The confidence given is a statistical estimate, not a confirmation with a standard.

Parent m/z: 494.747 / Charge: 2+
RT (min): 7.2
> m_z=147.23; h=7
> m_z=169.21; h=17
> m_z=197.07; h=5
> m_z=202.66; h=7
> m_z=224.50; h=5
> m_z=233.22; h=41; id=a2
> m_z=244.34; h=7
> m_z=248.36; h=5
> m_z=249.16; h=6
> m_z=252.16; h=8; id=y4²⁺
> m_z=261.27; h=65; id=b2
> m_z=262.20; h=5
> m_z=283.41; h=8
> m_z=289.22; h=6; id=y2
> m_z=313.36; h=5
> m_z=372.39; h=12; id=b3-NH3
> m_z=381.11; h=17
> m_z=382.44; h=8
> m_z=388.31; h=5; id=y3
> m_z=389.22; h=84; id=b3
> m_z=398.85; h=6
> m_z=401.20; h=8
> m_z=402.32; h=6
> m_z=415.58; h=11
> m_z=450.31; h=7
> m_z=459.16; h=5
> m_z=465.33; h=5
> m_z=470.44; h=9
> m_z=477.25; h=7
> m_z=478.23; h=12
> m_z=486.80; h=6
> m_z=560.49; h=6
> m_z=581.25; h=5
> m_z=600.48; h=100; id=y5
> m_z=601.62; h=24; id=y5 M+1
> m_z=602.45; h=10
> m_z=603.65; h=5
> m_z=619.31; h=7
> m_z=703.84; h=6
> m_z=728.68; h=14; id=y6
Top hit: M[Oxidation]LQPDVNR
Conf.: strong
Modified residues: oxidation on M1 | Elemental formula: C40H69N13O14S | Calculated monoisotopic mass: 987.4808 Da | Matched intensity: 62% | Backbone bonds with an ion: 5 of 7 | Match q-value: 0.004 | Source protein: Testis-specific serine/threonine-protein kinase 1 (Tssk1b, Q61241) | Protein positions: 252-259 | Observed mass: 987.479 Da | Stretches of unproven order: M1-L2, N7-R8

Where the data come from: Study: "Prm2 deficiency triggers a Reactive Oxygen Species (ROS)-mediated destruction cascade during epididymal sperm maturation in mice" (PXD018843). Organism of origin: Mus musculus. Protein digestion was performed with trypsin. Spectra were recorded on LTQ Orbitrap Elite using CID fragmentation. MS2 resolution: low (0.5 m/z tolerance).